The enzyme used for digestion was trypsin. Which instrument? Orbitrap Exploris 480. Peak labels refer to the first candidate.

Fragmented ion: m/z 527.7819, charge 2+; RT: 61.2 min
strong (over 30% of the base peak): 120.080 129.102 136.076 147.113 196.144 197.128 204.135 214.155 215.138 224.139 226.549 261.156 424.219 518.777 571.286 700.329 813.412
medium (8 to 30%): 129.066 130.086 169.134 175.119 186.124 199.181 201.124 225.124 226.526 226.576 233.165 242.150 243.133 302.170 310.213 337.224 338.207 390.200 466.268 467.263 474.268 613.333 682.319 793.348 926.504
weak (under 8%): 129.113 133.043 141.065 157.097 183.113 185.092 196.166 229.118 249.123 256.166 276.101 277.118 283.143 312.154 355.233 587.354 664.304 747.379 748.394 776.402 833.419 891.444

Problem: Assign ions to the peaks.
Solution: 147.113 [y1 +K], 204.135 [y2 +G], 261.156 [y3 +G], 424.219 [y4 +Y], 571.286 [y5 +F], 700.329 [y6 +E], 813.412 [y7 +I], 926.504 [y8 +L], 242.150 [b2 +QL], 355.233 [b3 +I], 129.102 [y1-H2O], 130.086 [y1-NH3], 186.124 [y2-H2O], 682.319 [y6-H2O], 224.139 [b2-H2O], 225.124 [b2-NH3], 337.224 [b3-H2O], 338.207 [b3-NH3], 466.268 [b4-H2O], 613.333 [b5-H2O], 776.402 [b6-H2O], 833.419 [b7-H2O], 214.155 [a2], 518.777 [precursor-H2O 2+], 215.138 [internal-IE-CO], 243.133 [internal-IE], 249.123 [internal-EF-CO], 277.118 [internal-EF], 390.200 [internal-IEF], 120.080 [immonium F], 136.076 [immonium Y]

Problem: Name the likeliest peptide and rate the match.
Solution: QLIEFYGGK, 99%

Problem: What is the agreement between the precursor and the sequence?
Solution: Error in ppm: -0.2 (calculated m/z 527.7820).

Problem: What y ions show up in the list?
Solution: y1, y2, y3, y4, y5, y6, y7 and y8.

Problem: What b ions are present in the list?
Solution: b2 and b3.